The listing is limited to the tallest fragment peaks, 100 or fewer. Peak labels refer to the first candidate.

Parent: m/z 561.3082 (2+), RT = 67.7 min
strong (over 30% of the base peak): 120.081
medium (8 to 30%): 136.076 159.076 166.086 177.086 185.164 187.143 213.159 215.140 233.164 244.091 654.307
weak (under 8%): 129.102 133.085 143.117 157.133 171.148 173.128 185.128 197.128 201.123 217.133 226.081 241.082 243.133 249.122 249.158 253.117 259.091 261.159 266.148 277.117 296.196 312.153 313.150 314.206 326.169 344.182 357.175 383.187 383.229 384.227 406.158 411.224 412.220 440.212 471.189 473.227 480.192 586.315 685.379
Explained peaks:
177.086,y_2 +AS
213.159,b_2 +LV
314.206,b_3 +T
685.379,b_6 +LEE
159.076,y_2-H2O
296.196,b_3-H2O
185.164,a_2
326.169,int. TLE-H2O
344.182,int. TLE
406.158,int. EEF
473.227,int. TLEE
120.081,immonium F
Call: LVTLEEFLAS
Chance of being right: 55%

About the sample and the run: Species: Mus musculus. Sample details: material: kidney mitochondrial membranes; genotype: Ndufs4 knockout (-/-); health: Leigh syndrome model; time: age 4-5 weeks. The peptides come from proteins digested with trypsin. The measurements used Q Exactive HF as the mass spectrometer and HCD for fragmentation.